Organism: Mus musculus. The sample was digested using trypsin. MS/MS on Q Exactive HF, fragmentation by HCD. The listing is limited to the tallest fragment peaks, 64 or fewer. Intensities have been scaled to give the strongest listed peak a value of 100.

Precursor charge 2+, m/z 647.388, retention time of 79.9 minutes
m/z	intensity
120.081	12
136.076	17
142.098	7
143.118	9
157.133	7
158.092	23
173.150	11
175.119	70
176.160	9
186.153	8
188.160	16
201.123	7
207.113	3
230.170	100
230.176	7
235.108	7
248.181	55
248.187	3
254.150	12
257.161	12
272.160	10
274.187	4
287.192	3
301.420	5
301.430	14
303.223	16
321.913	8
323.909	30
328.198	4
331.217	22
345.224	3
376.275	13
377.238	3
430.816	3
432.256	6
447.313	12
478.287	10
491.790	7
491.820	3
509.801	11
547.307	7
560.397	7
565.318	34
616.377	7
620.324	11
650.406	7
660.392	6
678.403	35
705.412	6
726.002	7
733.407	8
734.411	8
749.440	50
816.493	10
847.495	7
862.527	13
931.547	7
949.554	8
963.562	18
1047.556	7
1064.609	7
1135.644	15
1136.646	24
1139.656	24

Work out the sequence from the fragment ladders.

The precursor ion at m/z 647.388 carries charge 2+, so its neutral mass is 1292.761 Da.

y ladder, read from the C-terminal end, beginning with water plus a proton (19.018):
y1 175.119: +156.101 = R
y2 274.187: +99.068 = V
y3 345.224: +71.037 = A
y4 432.256: +87.032 = S
y6 616.377: +184.121 = a mass that would fit A + L/I
y8 816.493: +200.116 = a mass that would fit L/I + S, or T + V
y9 963.562: +147.069 = F
MH+ minus the last y ion: 330.21 = T with the terminal +229.16

Beginning at a proton (1.007), read the b ions from the N-terminus:
b1 331.217: +330.210 = T with the terminal +229.16
b2 478.287: +147.070 = F
b3 565.318: +87.031 = S
b4 678.403: +113.085 = L/I
b5 749.440: +71.037 = A
b6 862.527: +113.087 = L/I
b7 949.554: +87.027 = S
Gap from the last b ion to MH+ - H2O: 326.20 = a stretch of undetermined residues

The match is the peptide (tmt)-TFSIALSAVR. Its calculated mass is 1292.766 Da. The mass differences alone cannot distinguish L from I.

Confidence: near certain, 99%
Assignments:
| m/z | ion |
|---|---|
| 120.081 | immonium F |
| 158.092 | y1-NH3 |
| 175.119 | y1 |
| 201.123 | SI internal |
| 207.113 | FS-CO internal |
| 230.170 | whole tag |
| 235.108 | FS internal |
| 254.150 | SIA-H2O internal |
| 257.161 | y2-NH3 |
| 272.160 | SIA internal |
| 274.187 | y2 |
| 303.223 | a1 |
| 328.198 | y3-NH3 |
| 331.217 | b1 |
| 345.224 | y3 |
| 432.256 | y4 |
| 478.287 | b2 |
| 547.307 | b3-H2O |
| 565.318 | b3 |
| 616.377 | y6 |
| 650.406 | a4 |
| 660.392 | b4-H2O |
| 678.403 | b4 |
| 749.440 | b5 |
| 816.493 | y8 |
| 862.527 | b6 |
| 931.547 | b7-H2O |
| 949.554 | b7 |
| 963.562 | y9 |